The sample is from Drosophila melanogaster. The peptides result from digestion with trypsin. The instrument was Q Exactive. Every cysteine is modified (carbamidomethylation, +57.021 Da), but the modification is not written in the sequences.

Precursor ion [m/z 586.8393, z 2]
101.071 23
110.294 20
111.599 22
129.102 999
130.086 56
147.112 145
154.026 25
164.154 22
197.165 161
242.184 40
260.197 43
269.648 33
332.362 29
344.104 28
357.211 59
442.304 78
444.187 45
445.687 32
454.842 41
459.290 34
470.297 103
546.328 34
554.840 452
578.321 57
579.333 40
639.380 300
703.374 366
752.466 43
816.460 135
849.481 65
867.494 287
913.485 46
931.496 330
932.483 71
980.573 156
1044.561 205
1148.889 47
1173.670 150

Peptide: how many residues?
Length: 10 residues.

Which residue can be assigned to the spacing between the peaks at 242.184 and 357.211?
Gap: 115.027 | Match: aspartate (D) | Residue mass: 115.027

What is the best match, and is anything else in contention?
KIDLPM[Oxidation]QALK
Probability correct: 0.99

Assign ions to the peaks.
y1-H2O (129.102), prec-CH4SO 2+ (554.840), y6 (703.374), y8 (931.496), y6-CH4SO (639.380), y8-CH4SO (867.494), y9 (1044.561), y9-CH4SO (980.573), y1 (147.112), y7 (816.460), b4 (470.297), b8-CH4SO (849.481), b3 (357.211), prec-NH3 2+ (578.321), y1-NH3 (130.086), b8 (913.485), internal PM[Oxidation]QA (444.187), y7-CH4SO (752.466), y2 (260.197), b2 (242.184), y4 (459.290), Imm-Q (101.071)

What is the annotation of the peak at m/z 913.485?
The peak at m/z 913.485 comes from b8, that is, the first 8 residues (KIDLPMQA), charge 1+.

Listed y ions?
y1, y2, y4, y6, y7, y8 and y9.

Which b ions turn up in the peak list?
b2, b3, b4 and b8.